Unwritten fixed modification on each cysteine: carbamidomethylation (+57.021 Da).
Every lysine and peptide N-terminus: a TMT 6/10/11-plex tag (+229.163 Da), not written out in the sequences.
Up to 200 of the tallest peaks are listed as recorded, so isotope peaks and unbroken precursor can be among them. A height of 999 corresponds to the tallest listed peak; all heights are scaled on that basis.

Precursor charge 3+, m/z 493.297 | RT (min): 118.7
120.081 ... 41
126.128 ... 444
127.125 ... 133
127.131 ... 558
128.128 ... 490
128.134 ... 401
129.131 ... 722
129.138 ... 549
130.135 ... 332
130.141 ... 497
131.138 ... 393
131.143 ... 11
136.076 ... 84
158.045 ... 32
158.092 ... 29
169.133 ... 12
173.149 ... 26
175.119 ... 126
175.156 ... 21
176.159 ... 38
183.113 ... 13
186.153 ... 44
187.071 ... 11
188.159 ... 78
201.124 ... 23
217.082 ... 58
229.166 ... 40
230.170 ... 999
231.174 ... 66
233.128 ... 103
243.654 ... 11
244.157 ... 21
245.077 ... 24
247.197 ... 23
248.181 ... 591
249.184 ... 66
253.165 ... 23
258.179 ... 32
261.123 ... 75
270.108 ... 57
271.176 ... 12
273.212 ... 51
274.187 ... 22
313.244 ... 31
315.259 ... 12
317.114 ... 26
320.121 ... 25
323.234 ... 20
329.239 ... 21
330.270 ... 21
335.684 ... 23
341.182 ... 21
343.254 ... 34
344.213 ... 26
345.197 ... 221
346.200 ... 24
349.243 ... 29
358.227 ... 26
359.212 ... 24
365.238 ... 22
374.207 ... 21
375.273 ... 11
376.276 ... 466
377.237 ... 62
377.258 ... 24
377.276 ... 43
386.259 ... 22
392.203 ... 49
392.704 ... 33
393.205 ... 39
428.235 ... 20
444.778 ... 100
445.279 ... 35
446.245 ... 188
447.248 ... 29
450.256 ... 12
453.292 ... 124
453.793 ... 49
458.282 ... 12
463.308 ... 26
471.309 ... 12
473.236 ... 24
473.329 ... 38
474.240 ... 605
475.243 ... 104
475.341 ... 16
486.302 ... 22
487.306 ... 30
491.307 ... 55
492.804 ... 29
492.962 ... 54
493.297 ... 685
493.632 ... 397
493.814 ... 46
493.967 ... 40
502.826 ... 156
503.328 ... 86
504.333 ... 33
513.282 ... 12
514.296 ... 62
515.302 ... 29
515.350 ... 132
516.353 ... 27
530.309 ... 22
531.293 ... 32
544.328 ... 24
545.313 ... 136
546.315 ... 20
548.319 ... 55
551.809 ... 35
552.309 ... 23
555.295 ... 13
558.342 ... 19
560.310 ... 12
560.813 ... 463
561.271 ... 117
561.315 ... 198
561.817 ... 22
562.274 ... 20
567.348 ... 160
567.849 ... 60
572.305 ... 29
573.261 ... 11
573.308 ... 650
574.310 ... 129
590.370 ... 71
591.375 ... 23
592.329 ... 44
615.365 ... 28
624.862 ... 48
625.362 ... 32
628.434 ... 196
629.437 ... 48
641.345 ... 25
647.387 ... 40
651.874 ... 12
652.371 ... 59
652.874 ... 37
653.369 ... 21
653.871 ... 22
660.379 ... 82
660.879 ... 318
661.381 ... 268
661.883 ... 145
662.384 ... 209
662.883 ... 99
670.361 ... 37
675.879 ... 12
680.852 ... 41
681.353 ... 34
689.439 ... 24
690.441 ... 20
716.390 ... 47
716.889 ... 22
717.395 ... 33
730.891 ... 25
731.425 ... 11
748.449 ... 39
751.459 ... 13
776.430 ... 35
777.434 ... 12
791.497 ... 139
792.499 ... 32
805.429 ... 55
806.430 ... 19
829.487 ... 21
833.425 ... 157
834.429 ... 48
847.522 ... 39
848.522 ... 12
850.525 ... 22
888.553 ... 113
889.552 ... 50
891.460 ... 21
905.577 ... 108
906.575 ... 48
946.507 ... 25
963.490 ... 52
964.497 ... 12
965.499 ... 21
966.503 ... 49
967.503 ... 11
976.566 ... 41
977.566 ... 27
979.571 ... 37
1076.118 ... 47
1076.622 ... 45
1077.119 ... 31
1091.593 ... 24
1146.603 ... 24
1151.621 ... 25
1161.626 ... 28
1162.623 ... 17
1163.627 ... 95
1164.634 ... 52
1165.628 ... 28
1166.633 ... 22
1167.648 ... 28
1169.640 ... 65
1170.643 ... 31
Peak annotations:
376.276 → y1
323.234 → y3++
905.577 → y5
453.292 → y5++
502.826 → y6++
567.348 → y7++
345.197 → b1
474.240 → b2
573.308 → b3
670.361 → b4
833.425 → b5
946.507 → b6
551.809 → b7++
515.350 → y2-NH3
258.179 → y2-NH3++
628.434 → y3-NH3
791.497 → y4-NH3
888.553 → y5-NH3
444.778 → y5-NH3++
558.342 → y7-H2O++
555.295 → b3-H2O
446.245 → a2
545.313 → a3
805.429 → a5
493.297 → precursor+++
233.128 → PY-CO internal
261.123 → PY internal
374.207 → PYL internal
530.309 → PYLR internal
136.076 → imm Y
230.170 → cleaved tag
126.128 → tag reporter
127.125 → tag reporter
127.131 → tag reporter
128.128 → tag reporter
128.134 → tag reporter
129.131 → tag reporter
129.138 → tag reporter
130.135 → tag reporter
130.141 → tag reporter
131.138 → tag reporter
131.143 → tag reporter
231.174 → cleaved tag iso1
346.200 → b1 iso1
377.276 → y1 iso1
445.279 → y5-NH3++ iso1
447.248 → a2 iso1
453.793 → y5++ iso1
475.243 → b2 iso1
493.632 → precursor+++ iso1
493.967 → precursor+++ iso2
503.328 → y6++ iso1
516.353 → y2-NH3 iso1
546.315 → a3 iso1
552.309 → b7++ iso1
567.849 → y7++ iso1
574.310 → b3 iso1
629.437 → y3-NH3 iso1
792.499 → y4-NH3 iso1
806.430 → a5 iso1
834.429 → b5 iso1
889.552 → y5-NH3 iso1
906.575 → y5 iso1
Leading candidate: DEVPYLRK (0.99)
Modified residues: only the fixed ones
Explained intensity: 65%
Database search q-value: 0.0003
Protein match: Cytosol aminopeptidase (LAP3, P28838)
Measured neutral mass: 1476.869 Da
Residues whose order the peaks leave open: none

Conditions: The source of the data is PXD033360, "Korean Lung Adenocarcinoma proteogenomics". Sample source (organism): Homo sapiens. Sample conditions: material: lung tissue; clinical group: never-smoker lung adenocarcinoma without EGFR or ALK alteration; extract: tryptic peptides, high-pH reversed-phase fraction, global proteome; fraction: 20. The proteins underwent trypsin digestion. The mass spectrometer used was Q Exactive, with HCD as the fragmentation method.